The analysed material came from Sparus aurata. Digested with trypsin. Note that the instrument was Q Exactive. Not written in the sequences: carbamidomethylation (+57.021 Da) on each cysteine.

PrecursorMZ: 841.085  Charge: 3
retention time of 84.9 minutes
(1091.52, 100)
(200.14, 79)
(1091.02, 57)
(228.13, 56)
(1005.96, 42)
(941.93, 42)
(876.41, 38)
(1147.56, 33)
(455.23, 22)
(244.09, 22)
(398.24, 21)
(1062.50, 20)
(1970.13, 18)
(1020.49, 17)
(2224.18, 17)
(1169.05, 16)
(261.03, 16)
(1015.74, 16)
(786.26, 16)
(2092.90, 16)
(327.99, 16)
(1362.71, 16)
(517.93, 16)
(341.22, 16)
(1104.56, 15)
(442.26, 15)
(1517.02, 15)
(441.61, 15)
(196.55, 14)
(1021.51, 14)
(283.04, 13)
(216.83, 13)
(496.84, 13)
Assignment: NIIGLQMGTNAGASQAGMTGYGRPR
Conf.: 0.90
PTMs: none
Elemental formula: C104H173N35O34S2
Bond coverage: 6 of 24
Residues whose order the peaks leave open: N1-I2, G8-R25
Marked peaks: y22²⁺ isotope (1091.52), a2 (200.14), y22²⁺ (1091.02), b2 (228.13), y20²⁺ (1005.96), y19²⁺ (941.93), y18²⁺ (876.41), y23²⁺ (1147.56), b4 (398.24), y21²⁺ (1062.50), b3 (341.22)